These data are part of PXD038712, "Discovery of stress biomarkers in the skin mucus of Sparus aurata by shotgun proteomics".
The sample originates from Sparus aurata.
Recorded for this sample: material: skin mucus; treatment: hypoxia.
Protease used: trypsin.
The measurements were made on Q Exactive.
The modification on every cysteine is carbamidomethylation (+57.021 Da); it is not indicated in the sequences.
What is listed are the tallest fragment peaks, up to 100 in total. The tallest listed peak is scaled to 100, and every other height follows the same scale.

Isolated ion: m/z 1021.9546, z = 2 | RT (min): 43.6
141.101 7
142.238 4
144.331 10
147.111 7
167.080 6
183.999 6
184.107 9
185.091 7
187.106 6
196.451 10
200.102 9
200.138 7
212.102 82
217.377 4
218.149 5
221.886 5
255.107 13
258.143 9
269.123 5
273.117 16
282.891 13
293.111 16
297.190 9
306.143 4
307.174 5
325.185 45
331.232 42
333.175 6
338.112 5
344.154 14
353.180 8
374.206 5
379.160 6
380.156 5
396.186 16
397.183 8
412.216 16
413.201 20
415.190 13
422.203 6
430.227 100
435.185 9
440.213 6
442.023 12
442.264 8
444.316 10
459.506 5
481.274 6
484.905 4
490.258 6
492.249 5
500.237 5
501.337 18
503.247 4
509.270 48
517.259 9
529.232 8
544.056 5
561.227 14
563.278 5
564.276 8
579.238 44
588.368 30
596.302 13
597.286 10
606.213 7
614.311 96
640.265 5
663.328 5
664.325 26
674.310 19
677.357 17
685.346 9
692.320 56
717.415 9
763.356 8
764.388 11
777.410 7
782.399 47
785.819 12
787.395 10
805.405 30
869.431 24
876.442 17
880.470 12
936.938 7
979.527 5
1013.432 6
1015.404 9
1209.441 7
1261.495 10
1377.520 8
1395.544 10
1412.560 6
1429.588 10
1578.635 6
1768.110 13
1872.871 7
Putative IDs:
1. GSQAANQDNSSNSPAPSPNLS	99%
Calculated mass: 2041.8937 Da
Share of listed intensity explained: 42%
Cleavages seen: 11 of 20
Species: Sparus aurata
Residues the ladder does not order: G1-Q3, Q7-N12, N19-S21
What each peak is:
ion	m/z
b3-H2O	255.107
b3	273.117
internal PNL	325.185
y3	333.175
b4	344.154
internal SPAP	353.180
internal PSPN	396.186
b5-H2O	397.183
y4-H2O	412.216
y4-NH3	413.201
b5	415.190
y4	430.227
y5-NH3	500.237
internal PSPNL	509.270
y5	517.259
b6	529.232
internal PAPSPN	564.276
y6-H2O	596.302
y6-NH3	597.286
y6	614.311
b7-NH3	640.265
y7	685.346
y8-H2O	764.388
y8	782.399
y9	869.431
precursor-NH3++	1013.432
b13	1261.495
b15-NH3	1412.560
b15	1429.588